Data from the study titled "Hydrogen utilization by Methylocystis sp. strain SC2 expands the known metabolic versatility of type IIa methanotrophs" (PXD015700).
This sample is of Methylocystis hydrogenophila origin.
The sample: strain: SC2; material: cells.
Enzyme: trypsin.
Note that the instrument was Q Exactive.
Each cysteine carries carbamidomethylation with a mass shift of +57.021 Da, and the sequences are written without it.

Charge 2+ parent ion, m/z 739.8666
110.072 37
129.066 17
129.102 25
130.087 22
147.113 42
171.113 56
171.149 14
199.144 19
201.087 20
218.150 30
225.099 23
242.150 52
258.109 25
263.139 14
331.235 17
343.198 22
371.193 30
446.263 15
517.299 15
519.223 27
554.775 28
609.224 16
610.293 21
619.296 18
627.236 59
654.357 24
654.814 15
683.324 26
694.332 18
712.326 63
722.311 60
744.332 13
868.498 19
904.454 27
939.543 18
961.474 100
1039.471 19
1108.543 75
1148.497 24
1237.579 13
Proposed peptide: LGAEFGYSHGEIAK (prob. 99%)
Calculated mass: 1477.7201 Da; Precursor error: -1.0 ppm; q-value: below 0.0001; Protein: ParB/RepB/Spo0J family partition protein (EHO51_14555, A0A3G8M9H1); Protein positions: 143-156
Peak annotations:
y_9: 961.474
y_10: 1108.543
b_2: 171.113
b_3: 242.150
y_1: 147.113
immonium H: 110.072
y_2: 218.150
b_4: 371.193
y_10^2: 554.775
y_8: 904.454
y_13^2: 683.324
internal GAE: 258.109
y_1-H2O: 129.102
b_11: 1148.497
y_6: 654.357
internal SH: 225.099
a_4: 343.198
y_1-NH3: 130.087
y_11-H2O^2: 610.293
internal AE: 201.087
y_11^2: 619.296
internal GA: 129.066
y_3: 331.235
y_5: 517.299
y_12^2: 654.814
y_11: 1237.579